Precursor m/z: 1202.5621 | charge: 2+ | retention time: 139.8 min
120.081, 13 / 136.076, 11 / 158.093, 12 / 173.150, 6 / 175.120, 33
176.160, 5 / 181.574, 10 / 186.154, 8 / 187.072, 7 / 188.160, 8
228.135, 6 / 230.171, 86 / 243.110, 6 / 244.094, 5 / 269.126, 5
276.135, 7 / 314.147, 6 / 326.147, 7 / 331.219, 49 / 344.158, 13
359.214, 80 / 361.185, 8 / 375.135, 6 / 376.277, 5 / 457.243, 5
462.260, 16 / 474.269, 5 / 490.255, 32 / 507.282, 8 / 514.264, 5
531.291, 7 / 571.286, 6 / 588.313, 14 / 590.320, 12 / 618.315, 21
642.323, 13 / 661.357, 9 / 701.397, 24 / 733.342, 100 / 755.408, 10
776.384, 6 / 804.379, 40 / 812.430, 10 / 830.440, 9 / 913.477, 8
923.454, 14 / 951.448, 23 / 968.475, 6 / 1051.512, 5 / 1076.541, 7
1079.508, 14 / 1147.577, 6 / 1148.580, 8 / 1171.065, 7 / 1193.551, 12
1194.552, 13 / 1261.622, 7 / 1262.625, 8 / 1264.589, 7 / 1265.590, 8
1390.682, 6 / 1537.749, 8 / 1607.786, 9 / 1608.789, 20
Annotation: 175.120 = y1+ +R; 361.185 = y3+ +GE; 474.269 = y4+ +L; 531.291 = y5+ +G; 588.313 = y6+ +G; 701.397 = y7+ +L; 830.440 = y8+ +E; 359.214 = b1+ +[TMT6plex]-E; 490.255 = b2+ +M; 618.315 = b3+ +Q; 733.342 = b4+ +D; 804.379 = b5+ +A; 951.448 = b6+ +F; 1079.508 = b7+ +Q; 1193.551 = b8+ +N; 1264.589 = b9+ +A; 158.093 = y1-NH3+; 344.158 = y3-NH3+; 457.243 = y4-NH3+; 514.264 = y5-NH3+; 571.286 = y6-NH3+; 812.430 = y8-H2O+; 913.477 = y9-CH4SO+; 1076.541 = y10-CH4SO+; 1147.577 = y11-CH4SO+; 1194.552 = y11-NH3+; 1261.622 = y12-CH4SO+; 1607.786 = y15-CH4SO+; 331.219 = a1+; 462.260 = a2+; 590.320 = a3+; 776.384 = a5+; 923.454 = a6+; 1051.512 = a7+; 187.072 = internal-DA; 228.135 = internal-LGG; 243.110 = internal-QN; 244.094 = internal-QD; 276.135 = internal-FQ; 314.147 = internal-QNA; 375.135 = internal-MQD; 120.081 = imm F; 136.076 = imm Y; 230.171 = tag ion; 1148.580 = y11-CH4SO+ 13C; 1262.625 = y12-CH4SO+ 13C; 1265.590 = b9+ 13C
What it could be:
  [TMT6plex]-EMQDAFQNAYM[Oxidation]ELGGLGER - 99%
Mods: a TMT 6/10/11-plex tag on the N-terminus and oxidation on M11; Explained intensity: 85%; Bond coverage: 16 of 18; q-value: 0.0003; From protein: Sodium/potassium-transporting ATPase subunit alpha-2 (Atp1a2, Q6PIE5); Protein positions: 530-548

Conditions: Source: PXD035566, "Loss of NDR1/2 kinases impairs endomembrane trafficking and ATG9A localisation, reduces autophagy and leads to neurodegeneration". The sample is from Mus musculus. Sample conditions: strain: C57BL/6J background; material: hippocampus; time: postnatal day 20; extract: total proteome (phospho-enrichment flow-through), high-pH reversed-phase fraction; tmt mix: 5 control and 5 Ndr1/2 double knockout hippocampi; fraction: high-pH fraction 4. For digestion, trypsin was used. Setup: Orbitrap Eclipse, HCD.